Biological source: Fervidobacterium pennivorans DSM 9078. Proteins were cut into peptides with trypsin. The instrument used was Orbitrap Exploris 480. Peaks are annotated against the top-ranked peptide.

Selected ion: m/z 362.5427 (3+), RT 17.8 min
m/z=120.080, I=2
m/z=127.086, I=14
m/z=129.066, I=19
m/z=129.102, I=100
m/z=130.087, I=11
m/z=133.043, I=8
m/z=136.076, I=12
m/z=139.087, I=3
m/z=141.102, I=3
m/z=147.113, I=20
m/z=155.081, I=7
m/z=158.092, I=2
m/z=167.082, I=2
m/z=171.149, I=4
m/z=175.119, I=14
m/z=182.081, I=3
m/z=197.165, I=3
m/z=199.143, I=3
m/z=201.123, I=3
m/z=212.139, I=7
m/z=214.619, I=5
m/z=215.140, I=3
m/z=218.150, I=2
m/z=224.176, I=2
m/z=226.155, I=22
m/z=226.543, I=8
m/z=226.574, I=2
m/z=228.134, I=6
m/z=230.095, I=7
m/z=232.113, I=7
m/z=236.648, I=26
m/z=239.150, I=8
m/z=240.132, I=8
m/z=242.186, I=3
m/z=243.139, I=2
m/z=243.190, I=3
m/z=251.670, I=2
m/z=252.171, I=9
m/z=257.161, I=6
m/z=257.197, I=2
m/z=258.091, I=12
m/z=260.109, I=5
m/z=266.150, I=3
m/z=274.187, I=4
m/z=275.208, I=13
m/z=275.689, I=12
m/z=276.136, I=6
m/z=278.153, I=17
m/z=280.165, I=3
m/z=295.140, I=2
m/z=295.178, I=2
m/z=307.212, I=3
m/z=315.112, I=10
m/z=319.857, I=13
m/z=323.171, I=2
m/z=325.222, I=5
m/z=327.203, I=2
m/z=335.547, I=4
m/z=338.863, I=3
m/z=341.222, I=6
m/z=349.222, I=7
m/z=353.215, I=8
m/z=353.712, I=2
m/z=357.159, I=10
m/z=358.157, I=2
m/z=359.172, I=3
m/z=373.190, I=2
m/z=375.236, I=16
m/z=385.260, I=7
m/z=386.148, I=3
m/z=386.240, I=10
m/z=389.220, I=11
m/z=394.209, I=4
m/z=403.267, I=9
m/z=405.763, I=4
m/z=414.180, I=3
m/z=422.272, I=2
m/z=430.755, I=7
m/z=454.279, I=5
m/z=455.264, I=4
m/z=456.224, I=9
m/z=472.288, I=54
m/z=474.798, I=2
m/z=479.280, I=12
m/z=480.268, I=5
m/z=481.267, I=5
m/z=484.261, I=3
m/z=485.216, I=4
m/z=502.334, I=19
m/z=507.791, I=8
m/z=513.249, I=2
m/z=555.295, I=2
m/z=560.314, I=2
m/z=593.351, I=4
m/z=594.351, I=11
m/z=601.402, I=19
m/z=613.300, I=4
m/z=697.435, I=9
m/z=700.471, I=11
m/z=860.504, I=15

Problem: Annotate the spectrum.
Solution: y1 = 147.113, y2 = 275.208, y3 = 403.267, y4 = 502.334, y4++ = 251.670, y5 = 601.402, y6 = 700.471, y7 = 860.504, y7++ = 430.755, y8++ = 479.280, y8+++ = 319.857, y9++ = 507.791, y9+++ = 338.863, b2 = 129.066, b4 = 386.148, b5 = 485.216, y1-H2O = 129.102, y1-NH3 = 130.087, y2-H2O = 257.197, y3-NH3 = 386.240, int(GPC[Carbamidomethyl]) = 315.112, int(VVQ) = 327.203, int(PC[Carbamidomethyl]V) = 357.159, int(C[Carbamidomethyl]VV) = 359.172, int(GPC[Carbamidomethyl]V) = 414.180, int(PC[Carbamidomethyl]VV) = 456.224, int(PC[Carbamidomethyl]VVV) = 555.295, C(cam) immonium = 133.043

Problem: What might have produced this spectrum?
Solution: AGPC[Carbamidomethyl]VVVQKK, 99%
Probably mixed in: M[Oxidation]KIPKPTVR (3+), giving y1 = 175.119, y2 = 274.187, b2 = 276.136, y3 = 375.236, b3 = 389.220, y4 = 472.288, y6 = 697.435